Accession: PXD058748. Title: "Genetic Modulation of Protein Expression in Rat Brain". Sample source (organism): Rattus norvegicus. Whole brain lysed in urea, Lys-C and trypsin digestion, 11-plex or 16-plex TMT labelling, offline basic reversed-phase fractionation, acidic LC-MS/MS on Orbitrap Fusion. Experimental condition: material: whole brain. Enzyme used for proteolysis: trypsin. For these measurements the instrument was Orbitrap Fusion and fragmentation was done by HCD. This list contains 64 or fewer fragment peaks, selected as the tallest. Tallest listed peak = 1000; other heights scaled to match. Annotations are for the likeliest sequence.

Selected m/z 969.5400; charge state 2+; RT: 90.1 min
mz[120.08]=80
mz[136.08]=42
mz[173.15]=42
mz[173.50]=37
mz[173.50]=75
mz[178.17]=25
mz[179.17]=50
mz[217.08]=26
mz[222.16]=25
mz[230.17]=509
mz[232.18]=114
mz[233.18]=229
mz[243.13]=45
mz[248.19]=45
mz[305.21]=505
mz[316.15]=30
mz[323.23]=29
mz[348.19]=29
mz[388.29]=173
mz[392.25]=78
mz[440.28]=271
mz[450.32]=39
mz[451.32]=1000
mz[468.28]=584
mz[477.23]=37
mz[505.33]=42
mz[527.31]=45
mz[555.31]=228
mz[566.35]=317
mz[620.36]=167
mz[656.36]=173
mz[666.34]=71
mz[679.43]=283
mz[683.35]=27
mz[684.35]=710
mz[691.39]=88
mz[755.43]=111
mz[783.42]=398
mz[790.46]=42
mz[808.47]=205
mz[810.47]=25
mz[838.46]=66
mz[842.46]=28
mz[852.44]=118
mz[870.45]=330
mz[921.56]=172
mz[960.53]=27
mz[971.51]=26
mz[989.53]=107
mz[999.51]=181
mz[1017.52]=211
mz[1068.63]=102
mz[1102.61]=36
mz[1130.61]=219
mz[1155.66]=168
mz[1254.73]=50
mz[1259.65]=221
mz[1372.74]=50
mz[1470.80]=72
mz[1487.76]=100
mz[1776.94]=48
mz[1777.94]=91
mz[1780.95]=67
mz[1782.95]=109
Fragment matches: [(451.32, "y1 +K(tmtpro)"), (566.35, "y2 +D"), (679.43, "y3 +L"), (808.47, "y4 +E"), (921.56, "y5 +L"), (1068.63, "y6 +F"), (1155.66, "y7 +S"), (1254.73, "y8 +V"), (1470.80, "y10 +SE"), (468.28, "b1 +(tmtpro)-Y"), (555.31, "b2 +S"), (684.35, "b3 +E"), (783.42, "b4 +V"), (870.45, "b5 +S"), (1017.52, "b6 +F"), (1130.61, "b7 +L"), (1259.65, "b8 +E"), (1372.74, "b9 +L"), (1487.76, "b10 +D"), (790.46, "y4-H2O"), (666.34, "b3-H2O"), (852.44, "b5-H2O"), (999.51, "b6-H2O"), (440.28, "a1"), (527.31, "a2"), (656.36, "a3"), (755.43, "a4"), (842.46, "a5"), (989.53, "a6"), (1102.61, "a7"), (960.53, "precursor-H2O++"), (217.08, "internal SE"), (243.13, "internal LE"), (316.15, "internal SEV"), (348.19, "internal SFL"), (477.23, "internal SFLE"), (120.08, "F immonium"), (136.08, "Y immonium"), (305.21, "tag ion")]
Shortlist:
1. (tmtpro)-YSEVSFLELDK(tmtpro) | 99%
Modified residues: a TMTpro tag on the N-terminus and a TMTpro tag on K11
Formula: C77[13C]14H142N14[15N]4O27
Precursor error: +0.6 ppm
Share of listed intensity explained: 77%
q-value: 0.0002
Observed mass: 1937.065 Da
Order not shown by the fragments: none